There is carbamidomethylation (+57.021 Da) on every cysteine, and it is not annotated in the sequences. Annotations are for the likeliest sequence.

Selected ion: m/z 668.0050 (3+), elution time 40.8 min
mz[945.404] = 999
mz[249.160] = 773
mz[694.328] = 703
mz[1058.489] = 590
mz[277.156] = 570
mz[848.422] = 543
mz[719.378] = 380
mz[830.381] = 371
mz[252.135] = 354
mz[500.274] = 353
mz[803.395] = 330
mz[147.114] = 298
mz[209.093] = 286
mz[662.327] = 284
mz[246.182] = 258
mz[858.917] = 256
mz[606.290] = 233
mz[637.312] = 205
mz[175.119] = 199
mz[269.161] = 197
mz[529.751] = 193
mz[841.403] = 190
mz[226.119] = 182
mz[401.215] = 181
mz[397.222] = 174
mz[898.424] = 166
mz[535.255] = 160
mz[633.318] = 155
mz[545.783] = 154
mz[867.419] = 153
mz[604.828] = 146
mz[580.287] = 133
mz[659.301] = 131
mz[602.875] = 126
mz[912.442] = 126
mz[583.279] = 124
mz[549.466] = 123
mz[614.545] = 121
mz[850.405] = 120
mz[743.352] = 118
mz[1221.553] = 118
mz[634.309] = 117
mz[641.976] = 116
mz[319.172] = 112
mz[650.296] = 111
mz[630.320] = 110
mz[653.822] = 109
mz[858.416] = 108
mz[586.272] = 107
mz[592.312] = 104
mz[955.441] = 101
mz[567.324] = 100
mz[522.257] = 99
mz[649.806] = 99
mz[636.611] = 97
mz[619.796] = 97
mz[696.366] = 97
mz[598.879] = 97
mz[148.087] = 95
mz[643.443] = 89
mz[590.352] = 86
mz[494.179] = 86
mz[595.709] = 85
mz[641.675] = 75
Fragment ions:
| m/z | ion |
|---|---|
| 147.114 | y1 |
| 246.182 | y2 |
| 252.135 | b2-NH3 |
| 269.161 | b2 |
| 397.222 | b3 |
| 535.255 | y4 |
| 545.783 | y9^2 |
| 567.324 | b5 |
| 606.290 | y5 |
| 633.318 | b11-H2O^2 |
| 653.822 | y11^2 |
| 662.327 | precursor-NH3^3 |
| 696.366 | b6 |
| 719.378 | y6 |
| 803.395 | y14^2 |
| 848.422 | y7 |
| 858.416 | y15-H2O^2 |
| 858.917 | y15-NH3^2 |
| 867.419 | y15^2 |
| 912.442 | b8 |
Proposed sequence: (+26)-NKQGLETDNKELACEVK 0.80; alternatively something unlisted 0.20

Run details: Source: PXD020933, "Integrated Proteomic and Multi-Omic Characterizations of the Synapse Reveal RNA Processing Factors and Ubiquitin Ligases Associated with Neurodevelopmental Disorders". Species in the dataset: Homo sapiens and Mus musculus. Recorded for this sample: material: cortex; genotype: wild type; treatment: immunoprecipitation with anti-CUL3; time: adult; extract: immunoprecipitate. Proteins were proteolysed with trypsin. These are HCD spectra acquired on Q Exactive.